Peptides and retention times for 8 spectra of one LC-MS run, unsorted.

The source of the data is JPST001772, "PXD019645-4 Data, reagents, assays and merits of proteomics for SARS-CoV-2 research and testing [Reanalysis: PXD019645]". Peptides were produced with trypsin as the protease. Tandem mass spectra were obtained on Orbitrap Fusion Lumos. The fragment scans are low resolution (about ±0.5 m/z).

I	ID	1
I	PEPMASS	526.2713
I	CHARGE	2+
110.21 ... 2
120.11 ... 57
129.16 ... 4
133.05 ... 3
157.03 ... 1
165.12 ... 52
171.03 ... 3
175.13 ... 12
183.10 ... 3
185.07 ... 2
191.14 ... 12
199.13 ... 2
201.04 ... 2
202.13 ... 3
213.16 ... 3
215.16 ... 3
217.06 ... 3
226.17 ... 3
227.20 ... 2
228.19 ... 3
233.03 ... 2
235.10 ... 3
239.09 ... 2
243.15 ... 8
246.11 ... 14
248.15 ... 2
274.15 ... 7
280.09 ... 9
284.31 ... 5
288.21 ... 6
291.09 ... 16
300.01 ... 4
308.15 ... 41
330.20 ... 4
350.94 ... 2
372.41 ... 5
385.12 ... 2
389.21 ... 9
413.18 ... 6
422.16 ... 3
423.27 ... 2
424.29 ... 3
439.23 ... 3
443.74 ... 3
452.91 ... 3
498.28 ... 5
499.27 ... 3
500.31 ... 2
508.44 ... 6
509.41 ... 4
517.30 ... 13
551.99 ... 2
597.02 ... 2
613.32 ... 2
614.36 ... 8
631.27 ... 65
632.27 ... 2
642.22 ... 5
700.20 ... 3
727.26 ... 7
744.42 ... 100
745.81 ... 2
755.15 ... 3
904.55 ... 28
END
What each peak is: 175.13: y(1)+ +R; 288.21: y(2)+ +I; 389.21: y(3)+ +T; 631.27: y(5)+ +NQ; 744.42: y(6)+ +I; 904.55: y(7)+ +C(cam); 308.15: b(2)+ +FC(cam); 613.32: y(5)-H2O+; 614.36: y(5)-NH3+; 291.09: b(2)-NH3+; 280.09: a(2)+; 632.27: y(5)+ isotope
Putative peptide: FC(cam)INQTIR, 0.99
RT (min): 8.2

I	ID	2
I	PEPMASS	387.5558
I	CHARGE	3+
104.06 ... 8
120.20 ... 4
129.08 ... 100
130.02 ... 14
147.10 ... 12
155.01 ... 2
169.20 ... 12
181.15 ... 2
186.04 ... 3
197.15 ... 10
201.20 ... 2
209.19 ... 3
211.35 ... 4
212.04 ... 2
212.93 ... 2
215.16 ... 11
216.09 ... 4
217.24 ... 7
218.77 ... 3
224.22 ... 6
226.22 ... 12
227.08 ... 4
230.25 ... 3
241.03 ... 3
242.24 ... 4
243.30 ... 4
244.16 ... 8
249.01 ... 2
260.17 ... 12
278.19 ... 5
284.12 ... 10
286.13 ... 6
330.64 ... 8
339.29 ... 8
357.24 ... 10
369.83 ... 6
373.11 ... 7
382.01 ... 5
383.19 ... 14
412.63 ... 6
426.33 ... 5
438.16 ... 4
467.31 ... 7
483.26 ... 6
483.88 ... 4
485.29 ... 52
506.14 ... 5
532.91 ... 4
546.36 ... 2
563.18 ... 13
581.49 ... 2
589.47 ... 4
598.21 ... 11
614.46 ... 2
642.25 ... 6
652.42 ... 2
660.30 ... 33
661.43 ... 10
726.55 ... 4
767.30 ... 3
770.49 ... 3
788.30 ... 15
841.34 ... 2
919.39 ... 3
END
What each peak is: 147.10: y(1)+ +K; 278.19: y(2)+ +M; 506.14: y(4)+ +EV; 563.18: y(5)+ +G; 660.30: y(6)+ +P; 330.64: y(6)++; 788.30: y(7)+ +K; 919.39: y(8)+ +M; 373.11: b(3)+ +KLM; 598.21: b(5)+ +KP; 129.08: y(1)-H2O+; 642.25: y(6)-H2O+; 483.26: b(4)-H2O+; 767.30: b(7)-NH3+; 104.06: immonium M; 661.43: y(6)+ isotope
Putative peptide: KLMKPGEVMK, 0.99
RT (min): 4.4

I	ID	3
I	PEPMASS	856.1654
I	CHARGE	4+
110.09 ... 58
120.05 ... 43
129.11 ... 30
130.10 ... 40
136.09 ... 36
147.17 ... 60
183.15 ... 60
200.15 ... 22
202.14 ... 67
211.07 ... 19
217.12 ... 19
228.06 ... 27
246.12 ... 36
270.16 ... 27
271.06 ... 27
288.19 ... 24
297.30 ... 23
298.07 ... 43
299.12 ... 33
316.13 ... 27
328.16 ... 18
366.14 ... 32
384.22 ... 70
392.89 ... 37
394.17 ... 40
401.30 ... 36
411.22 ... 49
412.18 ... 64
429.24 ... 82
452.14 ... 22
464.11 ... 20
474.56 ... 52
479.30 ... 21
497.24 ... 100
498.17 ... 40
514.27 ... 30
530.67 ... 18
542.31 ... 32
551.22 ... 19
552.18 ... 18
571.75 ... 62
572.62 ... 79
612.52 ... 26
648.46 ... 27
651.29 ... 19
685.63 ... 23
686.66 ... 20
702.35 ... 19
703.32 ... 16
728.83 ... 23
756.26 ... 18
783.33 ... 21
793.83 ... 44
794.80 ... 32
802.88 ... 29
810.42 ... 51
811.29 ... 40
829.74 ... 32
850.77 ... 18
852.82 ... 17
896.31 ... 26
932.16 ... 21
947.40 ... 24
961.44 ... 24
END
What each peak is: 147.17: y(1)+ +K; 246.12: y(2)+ +V; 551.22: y(5)+ +SAF; 810.42: y(7)+ +C(cam)V; 947.40: y(8)+ +H; 612.52: y(10)++ +YI; 202.14: b(3)+ +GGS; 316.13: b(4)+ +N; 429.24: b(5)+ +L; 542.31: b(6)+ +I; 728.83: b(14)++; 129.11: y(1)-H2O+; 411.22: b(5)-H2O+; 412.18: b(5)-NH3+; 288.19: a(4)+; 514.27: a(6)+; 110.09: immonium H; 120.05: immonium F; 136.09: immonium Y
Putative peptide: GGSNLIPLEGRDDMLDVETDAYIHC(cam)VSAFVK, 0.99
RT (min): 15.6

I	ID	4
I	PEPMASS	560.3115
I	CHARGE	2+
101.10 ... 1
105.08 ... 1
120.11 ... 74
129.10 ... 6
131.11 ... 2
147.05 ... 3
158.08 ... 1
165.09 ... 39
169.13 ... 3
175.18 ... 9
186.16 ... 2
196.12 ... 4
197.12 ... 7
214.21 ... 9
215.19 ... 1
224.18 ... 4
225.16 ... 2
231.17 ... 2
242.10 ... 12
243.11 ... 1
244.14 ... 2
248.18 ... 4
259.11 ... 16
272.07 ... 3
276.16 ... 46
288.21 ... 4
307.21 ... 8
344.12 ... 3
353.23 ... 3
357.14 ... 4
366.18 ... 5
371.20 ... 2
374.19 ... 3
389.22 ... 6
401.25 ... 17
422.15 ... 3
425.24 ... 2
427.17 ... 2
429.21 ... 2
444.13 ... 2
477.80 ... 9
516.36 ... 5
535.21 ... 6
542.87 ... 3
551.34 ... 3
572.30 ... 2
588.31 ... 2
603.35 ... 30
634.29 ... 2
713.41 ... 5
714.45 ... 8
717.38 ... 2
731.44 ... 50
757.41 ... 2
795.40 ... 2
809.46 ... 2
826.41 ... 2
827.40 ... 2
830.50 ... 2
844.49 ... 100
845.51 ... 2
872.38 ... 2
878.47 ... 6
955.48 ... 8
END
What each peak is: 175.18: y(1)+ +R; 288.21: y(2)+ +L; 401.25: y(3)+ +L; 516.36: y(4)+ +D; 603.35: y(5)+ +S; 731.44: y(6)+ +Q; 366.18: y(6)++; 844.49: y(7)+ +L; 276.16: b(2)+ +FQ; 389.22: b(3)+ +L; 713.41: y(6)-H2O+; 714.45: y(6)-NH3+; 827.40: y(7)-NH3+; 955.48: y(8)-NH3+; 477.80: y(8)-H2O++; 259.11: b(2)-NH3+; 371.20: b(3)-H2O+; 248.18: a(2)+; 551.34: precursor-H2O++; 845.51: y(7)+ isotope
Putative peptide: FQLQSDLLR, 0.90; else QFIEGRLEK, 0.05
RT (min): 11.5

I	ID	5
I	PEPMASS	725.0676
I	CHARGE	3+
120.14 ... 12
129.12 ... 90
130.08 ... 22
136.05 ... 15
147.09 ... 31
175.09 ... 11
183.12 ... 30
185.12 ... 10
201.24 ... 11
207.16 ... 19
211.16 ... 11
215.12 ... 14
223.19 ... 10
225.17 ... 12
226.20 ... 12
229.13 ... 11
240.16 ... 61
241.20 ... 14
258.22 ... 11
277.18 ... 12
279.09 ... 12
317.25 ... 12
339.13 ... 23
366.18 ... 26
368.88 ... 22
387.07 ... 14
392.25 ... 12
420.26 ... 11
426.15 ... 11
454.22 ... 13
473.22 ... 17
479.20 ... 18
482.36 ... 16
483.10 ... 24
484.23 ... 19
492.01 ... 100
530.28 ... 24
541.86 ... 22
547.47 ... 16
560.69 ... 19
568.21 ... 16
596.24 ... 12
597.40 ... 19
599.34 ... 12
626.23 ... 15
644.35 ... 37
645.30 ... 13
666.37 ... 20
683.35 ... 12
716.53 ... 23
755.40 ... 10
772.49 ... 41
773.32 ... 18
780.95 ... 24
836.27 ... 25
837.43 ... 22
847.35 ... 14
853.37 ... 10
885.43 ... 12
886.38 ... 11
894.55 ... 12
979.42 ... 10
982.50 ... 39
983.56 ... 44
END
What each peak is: 147.09: y(1)+ +K; 317.25: y(3)+ +GI; 530.28: y(6)+ +GGV; 644.35: y(7)+ +N; 772.49: y(8)+ +K; 885.43: y(9)+ +L; 982.50: y(10)+ +P; 492.01: y(10)++; 258.22: b(2)+ +EK; 387.07: b(3)+ +E; 979.42: b(8)+; 129.12: y(1)-H2O+; 755.40: y(8)-NH3+; 240.16: b(2)-H2O+; 683.35: b(6)-H2O+; 847.35: b(7)-NH3+; 473.22: y(5)+ or a(4)+; 596.24: b(10)++ or b(5)-H2O+; 136.05: immonium Y; 645.30: y(7)+ isotope; 773.32: y(8)+ isotope
Putative peptide: EKENLSYDLVPLKNGGVGIK, 0.99
RT (min): 10.2

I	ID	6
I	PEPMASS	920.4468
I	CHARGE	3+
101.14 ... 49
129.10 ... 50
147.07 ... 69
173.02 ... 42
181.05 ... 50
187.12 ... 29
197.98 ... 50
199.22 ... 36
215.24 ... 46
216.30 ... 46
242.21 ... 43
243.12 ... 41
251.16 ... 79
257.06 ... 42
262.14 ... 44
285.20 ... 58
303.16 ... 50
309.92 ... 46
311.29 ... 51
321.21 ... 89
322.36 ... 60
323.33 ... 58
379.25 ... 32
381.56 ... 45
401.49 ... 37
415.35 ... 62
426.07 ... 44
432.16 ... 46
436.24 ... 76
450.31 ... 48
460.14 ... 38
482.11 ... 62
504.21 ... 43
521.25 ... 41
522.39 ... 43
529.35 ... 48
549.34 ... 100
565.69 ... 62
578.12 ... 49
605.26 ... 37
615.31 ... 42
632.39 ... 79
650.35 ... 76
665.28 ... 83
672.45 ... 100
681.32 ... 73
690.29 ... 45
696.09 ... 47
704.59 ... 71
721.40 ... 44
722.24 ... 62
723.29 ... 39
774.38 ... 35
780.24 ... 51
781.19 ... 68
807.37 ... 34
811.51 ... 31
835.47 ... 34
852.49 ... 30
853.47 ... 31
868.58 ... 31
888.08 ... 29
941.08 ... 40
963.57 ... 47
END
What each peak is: 147.07: y(1)+ +K; 321.21: y(3)+ +SS; 450.31: y(4)+ +E; 665.28: y(6)+ +SQ; 780.24: y(7)+ +D; 251.16: b(2)+ +LH; 436.24: b(4)+ +AN; 549.34: b(5)+ +L; 650.35: b(6)+ +T; 721.40: b(7)+ +A; 835.47: b(8)+ +N; 853.47: b(16)++; 129.10: y(1)-H2O+
Putative peptide: LHANLTANQLSQSLITC(cam)NDSQESSK, 0.99
RT (min): 10.0

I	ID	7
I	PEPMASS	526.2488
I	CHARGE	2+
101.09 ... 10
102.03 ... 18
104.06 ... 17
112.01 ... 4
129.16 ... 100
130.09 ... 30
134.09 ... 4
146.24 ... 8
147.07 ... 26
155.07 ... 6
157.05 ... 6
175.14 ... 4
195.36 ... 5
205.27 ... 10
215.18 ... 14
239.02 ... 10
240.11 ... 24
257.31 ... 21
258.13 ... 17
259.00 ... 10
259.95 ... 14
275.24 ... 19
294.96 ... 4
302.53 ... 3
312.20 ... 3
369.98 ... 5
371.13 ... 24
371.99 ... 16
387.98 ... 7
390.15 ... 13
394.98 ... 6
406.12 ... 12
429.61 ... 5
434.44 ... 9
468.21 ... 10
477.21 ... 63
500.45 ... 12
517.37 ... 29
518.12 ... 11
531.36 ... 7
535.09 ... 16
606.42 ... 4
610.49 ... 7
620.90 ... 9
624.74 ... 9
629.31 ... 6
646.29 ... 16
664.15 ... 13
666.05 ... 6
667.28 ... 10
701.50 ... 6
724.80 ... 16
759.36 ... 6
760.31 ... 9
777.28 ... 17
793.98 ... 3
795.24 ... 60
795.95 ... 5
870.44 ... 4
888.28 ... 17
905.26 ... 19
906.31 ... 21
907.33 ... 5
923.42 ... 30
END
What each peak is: 147.07: y(1)+ +K; 275.24: y(2)+ +Q; 406.12: y(3)+ +M; 535.09: y(4)+ +E; 664.15: y(5)+ +E; 795.24: y(6)+ +M; 923.42: y(7)+ +Q; 646.29: b(5)+; 777.28: b(6)+ +M; 905.26: b(7)+ +Q; 129.16: y(1)-H2O+; 906.31: y(7)-NH3+; 239.02: b(2)-H2O+; 240.11: b(2)-NH3+; 371.13: b(3)-NH3+; 629.31: b(5)-NH3+; 759.36: b(6)-H2O+; 760.31: b(6)-NH3+; 888.28: b(7)-NH3+; 101.09: a(1)+; 104.06: immonium M; 907.33: y(7)-NH3+ isotope
Putative peptide: KQMEEMQK, 0.99
RT (min): 2.3

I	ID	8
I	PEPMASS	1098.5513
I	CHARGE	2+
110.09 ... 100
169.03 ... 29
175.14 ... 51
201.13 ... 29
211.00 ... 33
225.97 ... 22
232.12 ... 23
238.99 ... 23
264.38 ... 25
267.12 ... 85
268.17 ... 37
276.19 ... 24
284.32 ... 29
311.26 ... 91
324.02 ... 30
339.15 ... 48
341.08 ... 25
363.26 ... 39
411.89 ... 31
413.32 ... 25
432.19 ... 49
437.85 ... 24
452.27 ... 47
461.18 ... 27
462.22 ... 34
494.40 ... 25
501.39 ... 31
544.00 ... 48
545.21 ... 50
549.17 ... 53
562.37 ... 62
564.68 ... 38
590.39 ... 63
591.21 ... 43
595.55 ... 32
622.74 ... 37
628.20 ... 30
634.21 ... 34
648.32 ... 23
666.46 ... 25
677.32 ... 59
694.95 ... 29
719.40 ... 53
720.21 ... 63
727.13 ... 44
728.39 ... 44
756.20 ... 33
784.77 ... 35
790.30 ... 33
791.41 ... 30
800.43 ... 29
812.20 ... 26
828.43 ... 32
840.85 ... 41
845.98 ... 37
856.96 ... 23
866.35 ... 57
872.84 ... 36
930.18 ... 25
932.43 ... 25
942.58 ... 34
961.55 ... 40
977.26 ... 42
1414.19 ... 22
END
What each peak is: 175.14: y(1)+ +R; 276.19: y(2)+ +T; 363.26: y(3)+ +S; 462.22: y(4)+ +V; 677.32: y(6)+ +QS; 211.00: b(2)+ +(pyro)-QV; 590.39: b(5)+ +LEH; 719.40: b(6)+ +E; 866.35: b(7)+ +M(ox); 110.09: immonium H
Putative peptide: (pyro)-QVLEHEM(ox)EIQGLLQSVSTR, 0.99
RT (min): 15.5